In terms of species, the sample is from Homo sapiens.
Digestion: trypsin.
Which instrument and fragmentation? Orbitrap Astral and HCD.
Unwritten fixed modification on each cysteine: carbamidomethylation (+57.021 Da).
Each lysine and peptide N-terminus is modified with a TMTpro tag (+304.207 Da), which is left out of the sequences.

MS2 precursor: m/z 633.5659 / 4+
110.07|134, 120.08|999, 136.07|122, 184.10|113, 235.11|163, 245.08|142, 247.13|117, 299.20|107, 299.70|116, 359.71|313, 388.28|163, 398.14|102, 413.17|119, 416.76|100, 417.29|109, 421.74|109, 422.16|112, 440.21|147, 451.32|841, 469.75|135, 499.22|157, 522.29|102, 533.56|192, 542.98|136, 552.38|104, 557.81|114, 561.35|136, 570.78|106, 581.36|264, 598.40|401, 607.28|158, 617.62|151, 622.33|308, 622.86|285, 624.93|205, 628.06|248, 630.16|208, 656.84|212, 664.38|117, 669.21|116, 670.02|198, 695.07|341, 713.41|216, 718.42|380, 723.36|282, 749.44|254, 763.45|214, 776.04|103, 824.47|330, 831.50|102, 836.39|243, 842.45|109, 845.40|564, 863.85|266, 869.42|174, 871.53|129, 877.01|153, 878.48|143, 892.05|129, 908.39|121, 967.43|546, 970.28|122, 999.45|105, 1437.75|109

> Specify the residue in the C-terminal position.
Residue: lysine (K).

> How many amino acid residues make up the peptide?
Number of residues: 16.

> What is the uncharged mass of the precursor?
2530.234 Da, i.e. (m/z − 1.00728) × 4.

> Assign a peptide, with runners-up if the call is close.
IYHLPDAESDEDEDFK
Probability: 0.99
Alternative assignments: none in contention

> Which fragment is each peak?
120.08 → immonium F
451.32 → y1
845.40 → b12^2
967.43 → b14^2
598.40 → y2
718.42 → b3
359.71 → b3^2
622.33 → b8^2
723.36 → b10^2
581.36 → b2
836.39 → b12-H2O^2
713.41 → y3
656.84 → b9-H2O^2
245.08 → int DE
110.07 → immonium H
136.07 → immonium Y
299.70 → y2^2
557.81 → b7^2
842.45 → y4
421.74 → y4^2
831.50 → b4
522.29 → b6^2